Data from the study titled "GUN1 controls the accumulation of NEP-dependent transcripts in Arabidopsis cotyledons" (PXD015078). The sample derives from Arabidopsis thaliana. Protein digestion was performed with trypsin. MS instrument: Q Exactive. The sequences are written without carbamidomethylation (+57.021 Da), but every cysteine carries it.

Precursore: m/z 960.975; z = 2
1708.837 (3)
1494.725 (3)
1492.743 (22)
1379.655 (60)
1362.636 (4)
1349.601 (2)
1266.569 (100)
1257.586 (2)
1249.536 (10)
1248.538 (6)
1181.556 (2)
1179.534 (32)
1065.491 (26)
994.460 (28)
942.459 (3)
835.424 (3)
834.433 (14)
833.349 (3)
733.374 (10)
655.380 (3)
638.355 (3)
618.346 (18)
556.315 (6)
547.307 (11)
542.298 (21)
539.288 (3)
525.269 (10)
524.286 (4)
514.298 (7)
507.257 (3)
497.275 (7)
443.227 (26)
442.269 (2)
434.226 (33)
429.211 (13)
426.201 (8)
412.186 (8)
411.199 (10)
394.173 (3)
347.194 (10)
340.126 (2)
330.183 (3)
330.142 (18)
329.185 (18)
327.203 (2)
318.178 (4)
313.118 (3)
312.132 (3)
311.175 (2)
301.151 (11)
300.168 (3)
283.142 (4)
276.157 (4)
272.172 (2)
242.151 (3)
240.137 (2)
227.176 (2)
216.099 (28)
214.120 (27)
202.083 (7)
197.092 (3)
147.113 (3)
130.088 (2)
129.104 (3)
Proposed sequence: VNSQLISNACTDALSAEK 0.99
PTMs: only the fixed ones | Calculated mass: 1919.9259 Da | Intensity explained: 88% | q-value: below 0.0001 | Neutral mass: 1919.935 Da | Residues the ladder does not order: V1-N2
Peak annotations:
129.10	y1-H2O
130.09	y1-NH3
147.11	y1
197.09	b2-NH3
202.08	internal NS
214.12	b2
216.10	internal SQ
227.18	internal LI
242.15	internal QL
276.16	y2
283.14	b3-H2O
301.15	b3
312.13	internal NSQ-H2O
329.19	y3-H2O
330.14	internal NSQ
347.19	y3
411.20	b4-H2O
412.19	b4-NH3
429.21	b4
434.23	y4
442.27	internal SQLI
443.23	internal NSQL
514.30	a5
524.29	b5-H2O
525.27	b5-NH3
542.30	b5
547.31	y5
618.35	y6
638.36	b6-NH3
655.38	b6
733.37	y7
834.43	y8
994.46	y9
1065.49	y10
1179.53	y11
1249.54	y12-NH3
1266.57	y12
1362.64	y13-NH3
1379.66	y13
1492.74	y14